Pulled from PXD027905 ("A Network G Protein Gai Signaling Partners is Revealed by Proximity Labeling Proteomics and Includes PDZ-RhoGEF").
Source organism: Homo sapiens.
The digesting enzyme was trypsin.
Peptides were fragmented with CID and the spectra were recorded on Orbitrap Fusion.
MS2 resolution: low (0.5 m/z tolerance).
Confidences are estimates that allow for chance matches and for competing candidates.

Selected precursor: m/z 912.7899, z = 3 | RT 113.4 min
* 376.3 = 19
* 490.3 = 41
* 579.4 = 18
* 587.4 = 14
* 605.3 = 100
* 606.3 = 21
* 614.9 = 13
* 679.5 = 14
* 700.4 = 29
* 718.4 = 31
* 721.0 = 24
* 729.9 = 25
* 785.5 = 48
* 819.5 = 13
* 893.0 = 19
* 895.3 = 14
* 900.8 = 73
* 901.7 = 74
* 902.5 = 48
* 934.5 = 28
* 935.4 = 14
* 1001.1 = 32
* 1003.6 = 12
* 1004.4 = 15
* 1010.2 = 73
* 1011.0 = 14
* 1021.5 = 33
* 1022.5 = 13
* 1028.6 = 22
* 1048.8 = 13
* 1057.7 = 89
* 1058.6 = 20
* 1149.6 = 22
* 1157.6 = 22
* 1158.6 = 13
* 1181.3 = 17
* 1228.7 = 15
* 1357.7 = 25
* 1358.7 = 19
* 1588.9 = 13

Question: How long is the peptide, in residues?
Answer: A total of 20 residues.

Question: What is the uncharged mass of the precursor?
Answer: The value is 2735.348 Da, the product of (m/z − 1.00728) and 3.

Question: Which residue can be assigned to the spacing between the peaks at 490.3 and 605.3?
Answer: Taking the difference yields 115.0, in agreement with aspartate (D), residue mass 115.0.

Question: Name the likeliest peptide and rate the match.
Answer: (tmt)-NQDLSLQEAETEQSDTLDNK(tmt)
Probability correct: 99%

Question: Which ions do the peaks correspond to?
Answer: y3 = 605.3; b17-H2O^2+ = 1057.7; b14^2+ = 901.7; b16^2+ = 1010.2; b12-H2O^2+ = 785.5; y2 = 490.3; y7 = 1021.5; b16-H2O^2+ = 1001.1; y4 = 718.4; b4 = 700.4; y6 = 934.5; b10 = 1357.7; b11^2+ = 729.9; b11-H2O^2+ = 721.0; b7 = 1028.6; y8 = 1149.6; b8 = 1157.6; y3 isotope = 606.3; y1 = 376.3; b14-H2O^2+ = 893.0; b10 isotope = 1358.7; b8^2+ = 579.4; b19^2+ = 1181.3; y7-NH3 = 1004.4; b9 = 1228.7; b10^2+ = 679.5; b3 or y3-H2O = 587.4; y6 isotope = 935.4; y5 = 819.5; y7 isotope = 1022.5; b8 isotope = 1158.6; b9^2+ = 614.9; y7-H2O = 1003.6